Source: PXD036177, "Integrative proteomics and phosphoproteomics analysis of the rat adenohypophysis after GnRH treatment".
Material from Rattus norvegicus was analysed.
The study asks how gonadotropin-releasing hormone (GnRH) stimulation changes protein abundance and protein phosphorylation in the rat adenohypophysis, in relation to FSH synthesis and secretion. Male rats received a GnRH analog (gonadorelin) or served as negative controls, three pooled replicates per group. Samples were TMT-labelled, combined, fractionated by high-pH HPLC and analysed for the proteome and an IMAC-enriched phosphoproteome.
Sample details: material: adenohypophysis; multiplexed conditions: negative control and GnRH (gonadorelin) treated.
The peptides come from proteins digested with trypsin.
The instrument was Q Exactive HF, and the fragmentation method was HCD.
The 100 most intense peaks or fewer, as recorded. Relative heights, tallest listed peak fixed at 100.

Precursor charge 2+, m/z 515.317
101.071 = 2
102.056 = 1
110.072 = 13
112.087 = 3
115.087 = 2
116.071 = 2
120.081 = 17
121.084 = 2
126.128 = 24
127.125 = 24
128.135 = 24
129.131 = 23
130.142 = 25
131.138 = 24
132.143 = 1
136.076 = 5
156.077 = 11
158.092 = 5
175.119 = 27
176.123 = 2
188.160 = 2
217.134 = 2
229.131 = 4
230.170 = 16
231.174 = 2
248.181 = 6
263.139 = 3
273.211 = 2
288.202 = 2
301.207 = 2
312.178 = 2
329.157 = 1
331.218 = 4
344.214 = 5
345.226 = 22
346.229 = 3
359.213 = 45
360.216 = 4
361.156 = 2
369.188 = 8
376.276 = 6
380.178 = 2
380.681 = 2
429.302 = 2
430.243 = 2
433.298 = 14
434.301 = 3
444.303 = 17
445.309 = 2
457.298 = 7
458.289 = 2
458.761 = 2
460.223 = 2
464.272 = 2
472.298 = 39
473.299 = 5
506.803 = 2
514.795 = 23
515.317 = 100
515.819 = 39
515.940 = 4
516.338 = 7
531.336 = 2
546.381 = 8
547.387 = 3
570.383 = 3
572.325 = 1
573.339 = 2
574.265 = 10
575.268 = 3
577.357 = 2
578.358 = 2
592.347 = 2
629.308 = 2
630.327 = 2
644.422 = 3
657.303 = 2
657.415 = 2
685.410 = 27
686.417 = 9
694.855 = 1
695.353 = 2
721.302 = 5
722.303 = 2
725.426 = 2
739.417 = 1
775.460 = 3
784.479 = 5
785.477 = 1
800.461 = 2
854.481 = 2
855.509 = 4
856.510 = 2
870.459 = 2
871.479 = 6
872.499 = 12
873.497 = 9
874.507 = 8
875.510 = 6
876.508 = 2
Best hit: (tmt)-NILDVAR
Assignment confidence: 0.45
Lower-ranked matches: (tmt)-NLLDVAR (confidence 0.45)
Matched peaks under the best match:
mz,ion
515.317,parent++
515.819,parent++ 13C
175.119,y1
685.410,b4
130.142,reporter
131.138,reporter
126.128,reporter
128.135,reporter
127.125,reporter
129.131,reporter
345.226,y3
230.170,whole tag
686.417,b4 13C
457.298,b2
158.092,y1-NH3
784.479,b5
344.214,b1
229.131,y2-NH3
855.509,b6
112.087,immonium R-NH3
346.229,y3 13C
570.383,b3
176.123,y1 13C
657.415,a4
231.174,whole tag 13C
573.339,y5
506.803,parent-NH3++
429.302,a2
856.510,b6 13C
785.477,b5 13C
132.143,reporter 13C